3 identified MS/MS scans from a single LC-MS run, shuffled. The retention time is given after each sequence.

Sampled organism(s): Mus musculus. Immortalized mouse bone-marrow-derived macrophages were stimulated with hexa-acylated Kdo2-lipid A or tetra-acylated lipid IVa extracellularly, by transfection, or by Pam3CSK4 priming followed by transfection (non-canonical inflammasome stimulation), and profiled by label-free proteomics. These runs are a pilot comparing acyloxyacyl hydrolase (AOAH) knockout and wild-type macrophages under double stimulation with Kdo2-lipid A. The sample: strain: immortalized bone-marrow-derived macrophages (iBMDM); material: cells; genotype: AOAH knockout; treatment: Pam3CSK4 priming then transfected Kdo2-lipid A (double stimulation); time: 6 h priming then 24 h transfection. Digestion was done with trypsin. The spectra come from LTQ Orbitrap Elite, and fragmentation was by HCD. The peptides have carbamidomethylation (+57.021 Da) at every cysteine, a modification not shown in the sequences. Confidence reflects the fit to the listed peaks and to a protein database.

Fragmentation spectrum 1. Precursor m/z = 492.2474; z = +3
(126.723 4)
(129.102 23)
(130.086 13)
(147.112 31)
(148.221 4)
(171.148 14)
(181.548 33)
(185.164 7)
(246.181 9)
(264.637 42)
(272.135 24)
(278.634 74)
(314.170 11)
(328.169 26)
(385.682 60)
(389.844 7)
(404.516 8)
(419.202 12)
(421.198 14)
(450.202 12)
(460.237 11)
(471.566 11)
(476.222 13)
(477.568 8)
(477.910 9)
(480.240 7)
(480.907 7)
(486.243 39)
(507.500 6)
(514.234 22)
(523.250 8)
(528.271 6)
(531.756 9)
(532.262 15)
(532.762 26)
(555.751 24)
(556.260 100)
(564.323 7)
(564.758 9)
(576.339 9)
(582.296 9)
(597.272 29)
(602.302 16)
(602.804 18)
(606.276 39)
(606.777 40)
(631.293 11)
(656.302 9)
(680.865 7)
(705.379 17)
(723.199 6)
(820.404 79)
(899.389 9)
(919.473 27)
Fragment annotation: 147.112 (y1 +K); 246.181 (y2 +V); 576.339 (y5 +QTT); 705.379 (y6 +E); 820.404 (y7 +D); 919.473 (y8 +V); 460.237 (y8(2+)); 602.302 (y10(2+) +FH); 272.135 (b2 +RD); 419.202 (b3 +F); 556.260 (b4 +H); 278.634 (b4(2+)); 328.169 (b5(2+) +V); 385.682 (b6(2+) +D); 899.389 (b7 +E); 450.202 (b7(2+)); 514.234 (b8(2+) +Q); 564.758 (b9(2+) +T); 129.102 (y1-H2O); 130.086 (y1-NH3); 555.751 (b9-H2O(2+)); 606.276 (b10-H2O(2+)); 606.777 (b10-NH3(2+)); 656.302 (b11-NH3(2+)); 486.243 (p-H2O(3+)); 602.804 (y10(2+) isotope)
Assignment: RDFHVDEQTTVK
P(correct): 99%
Other candidates: none
tR = 41.8 min

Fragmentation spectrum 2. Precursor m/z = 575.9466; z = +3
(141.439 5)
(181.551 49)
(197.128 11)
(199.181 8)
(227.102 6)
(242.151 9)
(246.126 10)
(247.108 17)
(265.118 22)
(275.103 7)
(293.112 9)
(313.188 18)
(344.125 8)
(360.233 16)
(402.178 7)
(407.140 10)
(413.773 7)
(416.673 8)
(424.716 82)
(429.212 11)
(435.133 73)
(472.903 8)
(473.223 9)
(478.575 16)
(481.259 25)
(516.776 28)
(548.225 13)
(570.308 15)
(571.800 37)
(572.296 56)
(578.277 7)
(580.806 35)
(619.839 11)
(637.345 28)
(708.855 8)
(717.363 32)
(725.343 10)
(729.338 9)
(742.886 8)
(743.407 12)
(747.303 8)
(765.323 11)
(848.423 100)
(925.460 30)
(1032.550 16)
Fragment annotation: 360.233 (y3 +GKR); 848.423 (y7); 424.716 (y7(2+)); 481.259 (y8(2+) +L); 1032.550 (y9 +A); 516.776 (y9(2+)); 580.806 (y10(2+) +Q); 637.345 (y11(2+) +I); 717.363 (y12(2+) +C); 478.575 (y12(3+)); 293.112 (b2 +EY); 765.323 (b6); 571.800 (y10-H2O(2+)); 572.296 (y10-NH3(2+)); 708.855 (y12-NH3(2+)); 275.103 (b2-H2O); 435.133 (b3-H2O); 747.303 (b6-H2O); 265.118 (a2); 227.102 (int. PE); 242.151 (int. IQ); 313.188 (int. IQA); 402.178 (int. CIQ)
Assignment: EYCIQALPEFDGKR
P(correct): 99%
Other candidates: none
tR = 80.7 min

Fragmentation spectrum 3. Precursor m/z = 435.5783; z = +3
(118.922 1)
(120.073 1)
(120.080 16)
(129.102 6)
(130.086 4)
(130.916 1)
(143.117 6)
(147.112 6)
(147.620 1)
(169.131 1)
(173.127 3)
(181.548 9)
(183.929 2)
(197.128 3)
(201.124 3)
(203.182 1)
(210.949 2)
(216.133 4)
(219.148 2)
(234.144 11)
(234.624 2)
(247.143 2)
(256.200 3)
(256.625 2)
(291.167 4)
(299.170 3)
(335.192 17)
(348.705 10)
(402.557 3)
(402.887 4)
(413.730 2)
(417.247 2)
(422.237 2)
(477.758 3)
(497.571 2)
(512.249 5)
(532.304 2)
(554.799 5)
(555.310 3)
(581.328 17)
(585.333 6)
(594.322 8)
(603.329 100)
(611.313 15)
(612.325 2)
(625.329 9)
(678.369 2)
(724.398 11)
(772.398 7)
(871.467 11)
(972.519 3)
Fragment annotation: 147.112 (y1 +K); 234.144 (y2 +S); 335.192 (y3 +T); 581.328 (y5 +FV); 291.167 (y5(2+)); 554.799 (y9(2+)); 603.329 (y10(2+) +P); 402.557 (y10(3+)); 197.128 (b2 +VP); 611.313 (b5 +REE); 724.398 (b6 +L); 871.467 (b7 +F); 129.102 (y1-H2O); 130.086 (y1-NH3); 216.133 (y2-H2O); 594.322 (y10-H2O(2+)); 169.131 (a2); 173.127 (int. VT-CO); 201.124 (int. VT); 219.148 (int. FV-CO); 247.143 (int. FV); 512.249 (int. PREE); 625.329 (int. PREEL); 772.398 (int. PREELF); 120.080 (Imm-F); 402.887 (y10(3+) isotope)
Assignment: VPREELFVTSK
P(correct): 99%
Other candidates: none
tR = 58.6 min